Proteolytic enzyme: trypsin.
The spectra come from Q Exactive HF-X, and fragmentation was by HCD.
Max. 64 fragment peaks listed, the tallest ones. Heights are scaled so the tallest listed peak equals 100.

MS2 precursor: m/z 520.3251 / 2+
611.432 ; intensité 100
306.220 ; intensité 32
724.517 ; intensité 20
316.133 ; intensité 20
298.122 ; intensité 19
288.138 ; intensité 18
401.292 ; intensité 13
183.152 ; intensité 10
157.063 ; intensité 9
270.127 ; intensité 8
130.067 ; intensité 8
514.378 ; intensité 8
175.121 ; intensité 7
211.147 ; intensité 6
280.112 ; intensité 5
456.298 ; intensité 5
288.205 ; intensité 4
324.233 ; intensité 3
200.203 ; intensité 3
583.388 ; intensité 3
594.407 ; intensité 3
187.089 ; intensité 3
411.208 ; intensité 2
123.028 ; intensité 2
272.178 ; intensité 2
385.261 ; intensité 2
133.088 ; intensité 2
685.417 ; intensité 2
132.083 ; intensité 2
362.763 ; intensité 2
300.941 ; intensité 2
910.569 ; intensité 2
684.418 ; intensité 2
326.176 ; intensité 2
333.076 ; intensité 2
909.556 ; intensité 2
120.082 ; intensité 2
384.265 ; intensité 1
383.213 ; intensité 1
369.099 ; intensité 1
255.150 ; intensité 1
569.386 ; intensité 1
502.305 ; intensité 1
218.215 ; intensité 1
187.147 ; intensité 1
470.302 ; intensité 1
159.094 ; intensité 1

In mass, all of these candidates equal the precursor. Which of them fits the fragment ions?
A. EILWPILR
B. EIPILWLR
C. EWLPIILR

It's C: EWLPIILR.

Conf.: 99%
Peak labels: imm(W) 159.09; y1 175.12; LP-CO internal 183.15; LP internal 211.15; a2 288.14; y2 288.21; b2-H2O 298.12; y5 2+ 306.22; b2 316.13; LPI internal 324.23; y6 2+ 362.76; y3-NH3 384.27; y3 401.29; b3-H2O 411.21; y4 514.38; y5-NH3 594.41; y5 611.43; y6 724.52